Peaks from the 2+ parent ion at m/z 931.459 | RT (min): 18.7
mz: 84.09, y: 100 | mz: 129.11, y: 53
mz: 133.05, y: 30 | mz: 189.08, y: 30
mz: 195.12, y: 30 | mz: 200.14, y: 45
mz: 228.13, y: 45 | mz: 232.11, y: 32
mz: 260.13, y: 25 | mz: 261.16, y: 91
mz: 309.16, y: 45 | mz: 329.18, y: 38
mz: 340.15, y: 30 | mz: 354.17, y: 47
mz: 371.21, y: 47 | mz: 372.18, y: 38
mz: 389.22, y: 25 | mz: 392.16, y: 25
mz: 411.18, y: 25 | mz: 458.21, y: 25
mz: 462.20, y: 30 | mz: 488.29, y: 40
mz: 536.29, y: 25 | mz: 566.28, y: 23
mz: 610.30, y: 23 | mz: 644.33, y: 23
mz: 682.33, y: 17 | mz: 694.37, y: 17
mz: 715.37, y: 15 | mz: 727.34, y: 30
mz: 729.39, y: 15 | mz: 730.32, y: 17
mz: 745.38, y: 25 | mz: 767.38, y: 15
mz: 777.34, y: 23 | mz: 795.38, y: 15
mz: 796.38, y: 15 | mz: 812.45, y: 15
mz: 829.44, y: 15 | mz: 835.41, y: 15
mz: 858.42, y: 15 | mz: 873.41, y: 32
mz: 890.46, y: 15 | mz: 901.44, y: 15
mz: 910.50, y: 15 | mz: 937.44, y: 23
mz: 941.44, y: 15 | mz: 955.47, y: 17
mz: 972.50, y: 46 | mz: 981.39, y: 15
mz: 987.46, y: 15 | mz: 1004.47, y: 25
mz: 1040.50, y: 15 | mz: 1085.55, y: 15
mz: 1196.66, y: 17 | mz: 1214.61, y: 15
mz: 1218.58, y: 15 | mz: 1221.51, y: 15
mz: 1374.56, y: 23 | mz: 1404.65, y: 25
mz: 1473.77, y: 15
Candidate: KSEIGETLNIEC(cam)VQNK (confidence 0.50); else KSELGETLNIEC(cam)VQNK (confidence 0.50)
I/L variants: identical fragment masses.
Fragment ions for the leading candidate:
* 261.16 = y2
* 329.18 = internal TLN
* 372.18 = y3-NH3
* 389.22 = y3
* 488.29 = y4
* 644.33 = b6
* 727.34 = b7-H2O
* 745.38 = b7
* 777.34 = y6
* 858.42 = b8
* 873.41 = y7-NH3
* 890.46 = y7
* 955.47 = b9-NH3
* 972.50 = b9
* 987.46 = y8-NH3
* 1004.47 = y8
* 1085.55 = b10
* 1196.66 = b11-H2O
* 1214.61 = b11
* 1218.58 = y10
* 1404.65 = y12
* 1473.77 = b13

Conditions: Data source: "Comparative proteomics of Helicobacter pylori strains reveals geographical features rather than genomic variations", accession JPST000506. Digestion protease: trypsin.